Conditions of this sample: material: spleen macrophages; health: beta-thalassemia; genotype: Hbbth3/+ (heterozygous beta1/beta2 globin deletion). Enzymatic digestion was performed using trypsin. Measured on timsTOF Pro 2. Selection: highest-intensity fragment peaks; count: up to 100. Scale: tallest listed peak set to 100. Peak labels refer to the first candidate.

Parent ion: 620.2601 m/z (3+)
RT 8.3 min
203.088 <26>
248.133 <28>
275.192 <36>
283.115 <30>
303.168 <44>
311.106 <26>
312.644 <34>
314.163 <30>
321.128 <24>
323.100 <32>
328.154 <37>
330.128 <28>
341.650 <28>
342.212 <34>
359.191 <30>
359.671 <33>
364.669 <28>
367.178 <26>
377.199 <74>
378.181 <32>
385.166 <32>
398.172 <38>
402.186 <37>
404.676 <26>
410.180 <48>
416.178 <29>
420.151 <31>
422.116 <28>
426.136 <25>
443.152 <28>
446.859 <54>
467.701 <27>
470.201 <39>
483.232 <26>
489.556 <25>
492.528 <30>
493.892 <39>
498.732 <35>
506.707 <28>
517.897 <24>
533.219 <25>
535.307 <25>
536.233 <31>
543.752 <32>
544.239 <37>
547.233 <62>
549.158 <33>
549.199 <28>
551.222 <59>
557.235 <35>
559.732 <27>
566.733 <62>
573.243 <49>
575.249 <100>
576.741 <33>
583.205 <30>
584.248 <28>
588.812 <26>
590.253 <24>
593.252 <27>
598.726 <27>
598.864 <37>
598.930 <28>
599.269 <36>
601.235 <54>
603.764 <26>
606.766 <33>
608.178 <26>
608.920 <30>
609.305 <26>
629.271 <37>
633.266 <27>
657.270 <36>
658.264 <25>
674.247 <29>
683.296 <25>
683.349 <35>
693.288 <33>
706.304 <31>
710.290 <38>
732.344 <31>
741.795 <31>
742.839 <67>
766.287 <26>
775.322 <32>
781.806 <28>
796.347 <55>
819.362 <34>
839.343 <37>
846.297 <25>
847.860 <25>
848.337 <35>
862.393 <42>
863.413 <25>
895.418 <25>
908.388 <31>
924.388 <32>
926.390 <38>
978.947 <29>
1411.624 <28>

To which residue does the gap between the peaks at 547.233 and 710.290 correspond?
The spacing of 163.057 matches tyrosine (Y), whose residue mass is 163.063.

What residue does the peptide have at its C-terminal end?
Residue: lysine (K).

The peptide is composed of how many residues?
15 amino acid residues.

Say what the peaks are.
377.20 -> y3 +ETK, 796.35 -> y7, 506.71 -> y9++ +SE, 575.25 -> y10++ +H, 1411.62 -> y12 +VY, 706.30 -> y12++, 311.11 -> b2 +M[+15.9949]Y, 547.23 -> b4 +HV, 710.29 -> b5 +Y, 467.70 -> b7++ +HS, 741.80 -> b12++, 359.19 -> y3-H2O, 847.86 -> y14-NH3++, 483.23 -> b4-CH4SO, 566.73 -> b9-H2O++, 848.34 -> b14-NH3++, 283.12 -> a2, 598.93 -> prec-CH4SO+++, 599.27 -> prec-CH4SO+++ isotope

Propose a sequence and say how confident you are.
- M[+15.9949]YHVYHSESM[+15.9949]NAETK	99%

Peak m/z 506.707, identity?
The peak at m/z 506.707 is assigned to y9++, which represents the last 9 residues (SESMNAETK), charge 2+.

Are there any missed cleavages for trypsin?
There are none.

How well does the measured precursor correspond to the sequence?
Using the theoretical m/z of 620.2627, one obtains an error of -4.1 ppm.